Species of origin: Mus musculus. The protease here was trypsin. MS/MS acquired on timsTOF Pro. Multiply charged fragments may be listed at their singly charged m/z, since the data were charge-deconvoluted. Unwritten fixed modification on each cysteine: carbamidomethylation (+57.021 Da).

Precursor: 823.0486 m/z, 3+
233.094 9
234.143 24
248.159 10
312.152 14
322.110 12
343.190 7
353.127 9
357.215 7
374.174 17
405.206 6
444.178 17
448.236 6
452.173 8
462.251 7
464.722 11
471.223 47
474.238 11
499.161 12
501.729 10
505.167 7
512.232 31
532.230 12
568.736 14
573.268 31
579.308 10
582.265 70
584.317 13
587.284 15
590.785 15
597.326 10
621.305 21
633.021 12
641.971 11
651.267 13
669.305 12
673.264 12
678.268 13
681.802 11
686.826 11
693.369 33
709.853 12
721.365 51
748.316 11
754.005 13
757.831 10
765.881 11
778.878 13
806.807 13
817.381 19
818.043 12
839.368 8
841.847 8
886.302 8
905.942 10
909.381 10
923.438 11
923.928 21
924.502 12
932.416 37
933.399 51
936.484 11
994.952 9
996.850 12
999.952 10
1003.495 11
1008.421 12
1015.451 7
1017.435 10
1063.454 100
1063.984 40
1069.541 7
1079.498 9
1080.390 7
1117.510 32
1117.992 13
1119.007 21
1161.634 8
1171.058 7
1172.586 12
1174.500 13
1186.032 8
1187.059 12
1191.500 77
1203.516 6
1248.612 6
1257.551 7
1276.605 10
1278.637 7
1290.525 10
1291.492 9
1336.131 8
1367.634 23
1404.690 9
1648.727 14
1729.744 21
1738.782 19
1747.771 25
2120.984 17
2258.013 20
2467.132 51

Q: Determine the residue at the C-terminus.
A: Lysine, written K.

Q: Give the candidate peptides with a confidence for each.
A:
1. PIMELHPEDTLQMDSHMLDSK (prob. 0.99)

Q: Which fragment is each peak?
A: y2 at 234.143, y4 at 462.251, y7 at 817.381, y8 at 932.416, y9 at 1063.454, y9²⁺ at 532.230, y10 at 1191.500, b4 at 471.223, b5 at 584.317, b6 at 721.365, b8²⁺ at 474.238, b10²⁺ at 582.265, b11 at 1276.605, b12 at 1404.690, b19²⁺ at 1117.510, y10-NH3 at 1174.500, y15-NH3 at 1729.744, y16-H2O²⁺ at 933.399, b10-H2O²⁺ at 573.268, a6 at 693.369, int(IME) at 374.174